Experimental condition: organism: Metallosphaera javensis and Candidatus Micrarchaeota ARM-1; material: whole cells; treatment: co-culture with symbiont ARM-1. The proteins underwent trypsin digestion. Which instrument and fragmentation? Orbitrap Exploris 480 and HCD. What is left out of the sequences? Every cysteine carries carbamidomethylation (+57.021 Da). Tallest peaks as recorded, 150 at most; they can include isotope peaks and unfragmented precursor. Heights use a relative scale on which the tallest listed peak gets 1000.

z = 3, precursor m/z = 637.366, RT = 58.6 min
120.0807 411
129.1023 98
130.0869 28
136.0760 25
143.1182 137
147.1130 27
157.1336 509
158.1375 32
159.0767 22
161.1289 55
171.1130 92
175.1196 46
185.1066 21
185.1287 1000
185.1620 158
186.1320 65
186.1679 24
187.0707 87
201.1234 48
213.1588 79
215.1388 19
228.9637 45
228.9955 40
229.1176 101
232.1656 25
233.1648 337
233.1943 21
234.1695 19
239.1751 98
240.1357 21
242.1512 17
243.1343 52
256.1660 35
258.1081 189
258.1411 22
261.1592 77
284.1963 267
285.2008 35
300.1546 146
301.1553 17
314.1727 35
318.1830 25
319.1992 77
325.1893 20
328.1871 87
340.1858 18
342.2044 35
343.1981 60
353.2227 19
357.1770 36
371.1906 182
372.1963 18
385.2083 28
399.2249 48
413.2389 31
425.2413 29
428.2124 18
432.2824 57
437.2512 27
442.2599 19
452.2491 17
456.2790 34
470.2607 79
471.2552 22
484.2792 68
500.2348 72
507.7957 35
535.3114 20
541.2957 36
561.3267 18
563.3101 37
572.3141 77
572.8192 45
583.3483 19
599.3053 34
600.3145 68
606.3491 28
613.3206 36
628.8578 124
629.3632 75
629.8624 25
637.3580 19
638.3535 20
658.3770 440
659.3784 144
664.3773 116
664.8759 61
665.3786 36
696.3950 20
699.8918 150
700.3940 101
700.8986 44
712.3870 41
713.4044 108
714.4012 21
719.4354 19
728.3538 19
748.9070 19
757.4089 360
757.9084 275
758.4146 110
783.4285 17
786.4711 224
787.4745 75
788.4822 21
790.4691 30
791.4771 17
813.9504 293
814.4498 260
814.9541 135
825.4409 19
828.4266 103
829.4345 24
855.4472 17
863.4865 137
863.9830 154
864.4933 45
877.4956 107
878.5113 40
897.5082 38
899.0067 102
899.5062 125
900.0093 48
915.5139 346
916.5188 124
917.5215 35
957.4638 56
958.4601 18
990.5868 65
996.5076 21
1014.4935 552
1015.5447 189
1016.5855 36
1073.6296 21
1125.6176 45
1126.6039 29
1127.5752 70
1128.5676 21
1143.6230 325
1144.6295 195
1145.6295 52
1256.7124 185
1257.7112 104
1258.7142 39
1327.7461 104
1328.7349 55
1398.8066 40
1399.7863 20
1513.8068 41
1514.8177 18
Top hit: unknown
Neutral mass: 1909.076 Da